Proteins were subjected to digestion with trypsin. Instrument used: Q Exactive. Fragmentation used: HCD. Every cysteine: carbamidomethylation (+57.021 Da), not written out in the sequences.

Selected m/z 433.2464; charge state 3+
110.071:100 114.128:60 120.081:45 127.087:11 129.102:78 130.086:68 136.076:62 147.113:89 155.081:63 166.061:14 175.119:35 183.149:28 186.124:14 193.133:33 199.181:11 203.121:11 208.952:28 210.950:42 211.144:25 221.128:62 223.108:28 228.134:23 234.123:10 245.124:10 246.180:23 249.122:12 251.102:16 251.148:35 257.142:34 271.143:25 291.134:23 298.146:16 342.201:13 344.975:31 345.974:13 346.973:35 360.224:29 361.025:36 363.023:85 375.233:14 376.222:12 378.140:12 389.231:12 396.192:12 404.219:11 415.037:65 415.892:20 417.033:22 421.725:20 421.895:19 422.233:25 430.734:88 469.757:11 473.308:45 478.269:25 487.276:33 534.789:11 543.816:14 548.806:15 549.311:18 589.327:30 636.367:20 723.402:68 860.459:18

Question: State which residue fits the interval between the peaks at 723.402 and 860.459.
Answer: With a residue mass of 137.059, histidine (H) matches the gap of 137.057.

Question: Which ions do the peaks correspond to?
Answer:
y1 147.113
y2 246.180
y3 360.224
y4 473.308
y5 636.367
y6 723.402
y7 860.459
y7++ 430.734
y8++ 487.276
y9++ 543.816
b8++ 469.757
y1-H2O 129.102
y1-NH3 130.086
y7-H2O++ 421.725
y8-H2O++ 478.269
imm(H) 110.071
imm(Y) 136.076

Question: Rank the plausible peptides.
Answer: NPLLHSYLNVK
Confidence: 99%

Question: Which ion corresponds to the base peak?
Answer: At m/z 110.071 the ion is imm(H), which denotes the immonium ion of histidine.

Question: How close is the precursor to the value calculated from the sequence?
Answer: Against the calculated m/z of 433.2470, the error is -1.3 ppm.

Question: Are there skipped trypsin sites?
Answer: Zero.